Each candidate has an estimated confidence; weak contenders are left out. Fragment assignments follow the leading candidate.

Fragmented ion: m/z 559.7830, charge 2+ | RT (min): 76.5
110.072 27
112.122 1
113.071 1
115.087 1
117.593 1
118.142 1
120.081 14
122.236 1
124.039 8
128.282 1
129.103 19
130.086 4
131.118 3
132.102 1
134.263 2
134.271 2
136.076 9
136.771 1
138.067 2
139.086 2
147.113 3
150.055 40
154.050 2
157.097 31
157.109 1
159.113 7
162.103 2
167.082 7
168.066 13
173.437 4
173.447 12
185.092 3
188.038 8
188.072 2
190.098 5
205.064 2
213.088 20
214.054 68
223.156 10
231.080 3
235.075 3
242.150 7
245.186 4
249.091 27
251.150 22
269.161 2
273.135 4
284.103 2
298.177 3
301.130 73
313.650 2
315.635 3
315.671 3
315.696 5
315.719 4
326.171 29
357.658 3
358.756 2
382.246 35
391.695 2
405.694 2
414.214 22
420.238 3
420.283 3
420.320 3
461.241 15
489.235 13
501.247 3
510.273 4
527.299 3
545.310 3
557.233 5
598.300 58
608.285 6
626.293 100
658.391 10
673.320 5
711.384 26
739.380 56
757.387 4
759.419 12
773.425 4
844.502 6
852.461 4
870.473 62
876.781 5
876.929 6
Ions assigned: 132.102 [y1], 245.186 [y2], 382.246 [y3], 545.310 [y4], 658.391 [y5], 773.425 [y6], 870.473 [y7], 249.091 [b2], 527.299 [y4-H2O], 852.461 [y7-H2O], 185.092 [b2-CH4SO], 231.080 [b2-H2O], 673.320 [b6-CH4SO], 110.072 [imm H], 136.076 [imm Y]
Best match: TM[Oxidation]PDLYHLL [high, 99%]
Modifications: oxidation on M2; Molecular formula: C51H79N11O15S; Monoisotopic mass: 1117.5478 Da; Mass error: +3.3 ppm; Intensity explained: 20%; Protein's organism: Homo sapiens; Neutral mass: 1117.551 Da; Stretches of unproven order: T1-M2

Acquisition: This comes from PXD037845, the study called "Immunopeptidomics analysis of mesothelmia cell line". Sample organism: Homo sapiens. No protease digestion was performed before the peptides were measured. Instrument of acquisition: Orbitrap Fusion.